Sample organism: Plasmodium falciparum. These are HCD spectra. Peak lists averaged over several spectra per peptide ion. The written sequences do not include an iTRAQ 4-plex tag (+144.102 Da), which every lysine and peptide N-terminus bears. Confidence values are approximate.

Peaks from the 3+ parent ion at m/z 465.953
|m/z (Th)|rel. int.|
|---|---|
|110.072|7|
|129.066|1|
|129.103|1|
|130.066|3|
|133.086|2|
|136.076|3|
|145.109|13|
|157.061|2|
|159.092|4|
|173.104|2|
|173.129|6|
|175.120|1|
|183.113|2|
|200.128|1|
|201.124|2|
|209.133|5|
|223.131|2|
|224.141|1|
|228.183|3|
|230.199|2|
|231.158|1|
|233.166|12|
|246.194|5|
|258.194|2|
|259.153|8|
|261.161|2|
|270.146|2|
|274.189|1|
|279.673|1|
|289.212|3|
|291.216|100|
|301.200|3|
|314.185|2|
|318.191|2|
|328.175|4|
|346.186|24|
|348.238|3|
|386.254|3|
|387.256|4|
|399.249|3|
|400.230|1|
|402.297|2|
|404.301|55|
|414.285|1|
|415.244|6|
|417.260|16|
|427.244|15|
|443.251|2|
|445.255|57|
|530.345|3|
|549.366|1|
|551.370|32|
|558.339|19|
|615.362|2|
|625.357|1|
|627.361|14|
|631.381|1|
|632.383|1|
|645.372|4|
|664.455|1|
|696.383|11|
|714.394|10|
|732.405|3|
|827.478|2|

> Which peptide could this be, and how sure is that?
{"NSVISSIFLK": "high, 99%"}

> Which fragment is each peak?
- whole tag, 145.109
- int IS-CO, 173.129
- int IS-H2O, 183.113
- int IS, 201.124
- a1, 231.158
- int IF-CO, 233.166
- b1, 259.153
- int IF, 261.161
- y1-NH3, 274.189
- y1, 291.216
- a2, 318.191
- b2-H2O, 328.175
- b2, 346.186
- y2, 404.301
- a3, 417.260
- b3-H2O, 427.244
- b3, 445.255
- a4, 530.345
- y3, 551.370
- b4, 558.339
- b5-H2O, 627.361
- b5, 645.372
- y4, 664.455
- b6-H2O, 714.394
- b6, 732.405
- b7-H2O, 827.478

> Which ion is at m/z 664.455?
m/z 664.455 is y4: the last 4 residues (IFLK), charge 1+.

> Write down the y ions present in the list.
y1, y2, y3 and y4.

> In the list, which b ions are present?
b1, b2, b3, b4, b5 and b6.